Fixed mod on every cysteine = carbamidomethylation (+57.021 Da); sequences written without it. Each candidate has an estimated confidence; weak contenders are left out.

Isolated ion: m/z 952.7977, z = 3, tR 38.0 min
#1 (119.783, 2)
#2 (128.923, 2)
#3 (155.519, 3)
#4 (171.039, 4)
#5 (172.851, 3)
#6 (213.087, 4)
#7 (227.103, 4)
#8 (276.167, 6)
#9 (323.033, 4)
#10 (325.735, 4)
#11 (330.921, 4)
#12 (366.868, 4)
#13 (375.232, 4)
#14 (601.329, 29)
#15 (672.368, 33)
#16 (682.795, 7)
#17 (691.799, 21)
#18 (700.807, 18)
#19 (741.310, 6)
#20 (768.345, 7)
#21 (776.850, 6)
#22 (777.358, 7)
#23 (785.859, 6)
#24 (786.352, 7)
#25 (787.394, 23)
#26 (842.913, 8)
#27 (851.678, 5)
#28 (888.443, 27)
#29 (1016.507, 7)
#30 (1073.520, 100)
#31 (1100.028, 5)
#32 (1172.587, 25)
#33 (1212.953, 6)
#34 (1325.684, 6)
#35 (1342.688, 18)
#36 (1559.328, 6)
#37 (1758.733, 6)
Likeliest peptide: ETEQDRPSQNNTIGLVGQTDAPEVTR with an M+1 precursor
Posterior probability: 90%
Other candidates: n/a
Molecular formula: C116H191N37O47 | Monoisotopic mass: 2854.3693 Da | Explained intensity: 79% | Cleavages seen: 12 of 25 | Protein match: Integrator complex subunit 2 (INTS2, Q9H0H0) | Location: 898-923 | Precursor neutral mass: 2855.371 Da (M+1 peak) | Order taken from the database: E1-T12, P22-E23, T25-R26
Assignments:
276.167 y2+
375.232 y3+
601.329 y5+
672.368 y6+
787.394 y7+
888.443 y8+
1016.507 y9+
1073.520 y10+
1172.587 y11+
1342.688 y13+
700.807 b12++
785.859 b14++
213.087 b2-H2O+
741.310 b6-H2O+
691.799 b12-H2O++
776.850 b14-H2O++
227.103 PE internal
777.358 b14-H2O++ isotope

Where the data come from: Organism(s): Homo sapiens. Enzyme used for proteolysis: trypsin. MS2 fragmentation method: HCD.